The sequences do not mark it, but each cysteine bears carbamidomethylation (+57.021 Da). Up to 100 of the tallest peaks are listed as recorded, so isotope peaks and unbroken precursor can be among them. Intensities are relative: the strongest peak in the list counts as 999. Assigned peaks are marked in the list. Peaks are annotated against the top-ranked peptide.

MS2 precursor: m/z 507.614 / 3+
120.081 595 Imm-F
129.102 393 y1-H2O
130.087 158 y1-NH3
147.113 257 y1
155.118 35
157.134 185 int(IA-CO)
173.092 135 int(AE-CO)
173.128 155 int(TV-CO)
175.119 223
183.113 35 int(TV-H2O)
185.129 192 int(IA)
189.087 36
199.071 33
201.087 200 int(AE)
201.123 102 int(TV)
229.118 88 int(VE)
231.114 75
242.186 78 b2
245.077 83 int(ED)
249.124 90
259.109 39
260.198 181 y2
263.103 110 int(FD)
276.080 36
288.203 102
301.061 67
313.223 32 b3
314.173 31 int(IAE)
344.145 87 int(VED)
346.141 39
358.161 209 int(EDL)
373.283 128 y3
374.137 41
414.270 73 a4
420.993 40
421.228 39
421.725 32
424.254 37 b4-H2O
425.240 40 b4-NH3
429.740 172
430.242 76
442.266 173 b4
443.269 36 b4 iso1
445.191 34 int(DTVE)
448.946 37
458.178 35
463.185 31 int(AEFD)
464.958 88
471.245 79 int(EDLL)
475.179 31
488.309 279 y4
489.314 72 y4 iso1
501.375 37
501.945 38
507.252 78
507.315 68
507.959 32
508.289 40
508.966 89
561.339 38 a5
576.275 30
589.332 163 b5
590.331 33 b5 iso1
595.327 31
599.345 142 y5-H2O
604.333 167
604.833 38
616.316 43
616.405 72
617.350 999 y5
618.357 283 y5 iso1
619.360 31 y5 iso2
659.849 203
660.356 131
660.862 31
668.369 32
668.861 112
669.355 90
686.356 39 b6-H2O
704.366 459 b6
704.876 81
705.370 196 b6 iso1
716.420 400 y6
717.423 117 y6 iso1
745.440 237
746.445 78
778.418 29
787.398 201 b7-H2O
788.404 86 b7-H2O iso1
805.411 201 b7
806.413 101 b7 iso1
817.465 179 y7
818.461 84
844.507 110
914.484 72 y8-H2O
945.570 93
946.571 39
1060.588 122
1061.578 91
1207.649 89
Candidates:
1. KIAEFDTVEDLLK (99%)
Elemental formula: C69H113N15O23
Calculated monoisotopic mass: 1519.8134 Da
Matched intensity: 68%
Cleavages seen: 11 of 12
Source protein: Platelet-derived growth factor D (PDGFD, Q9GZP0)
Observed mass: 1519.820 Da
Stretches of unproven order: K1-I2

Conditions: The sample originates from Homo sapiens. The digestion used trypsin. Acquired with HCD fragmentation.